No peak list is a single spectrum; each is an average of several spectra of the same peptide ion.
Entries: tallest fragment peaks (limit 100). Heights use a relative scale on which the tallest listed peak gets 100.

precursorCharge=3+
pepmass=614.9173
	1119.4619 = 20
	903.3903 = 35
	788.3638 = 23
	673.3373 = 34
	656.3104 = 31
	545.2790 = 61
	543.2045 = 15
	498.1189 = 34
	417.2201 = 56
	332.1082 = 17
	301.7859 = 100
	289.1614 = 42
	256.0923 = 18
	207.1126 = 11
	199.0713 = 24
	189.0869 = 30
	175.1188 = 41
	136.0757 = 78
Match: GSEDTAYSEDDQQQNR
Posterior probability: 99%
Other candidates: none close
Explained intensity: 70%; Cleavages seen: 8 of 15; Organism: Escherichia coli; Residues the ladder does not order: G1-Y7, S8-E9
Explained peaks:
136.0757: imm(Y)
545.2790: y4
417.2201: y3
289.1614: y2
175.1188: y1
903.3903: y7
673.3373: y5
656.3104: y5-NH3
788.3638: y6
1119.4619: y9
256.0923: b3-H2O
332.1082: internal-SED
543.2045: b6-H2O

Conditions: The biological source of the sample is Escherichia coli. Fragmentation by HCD.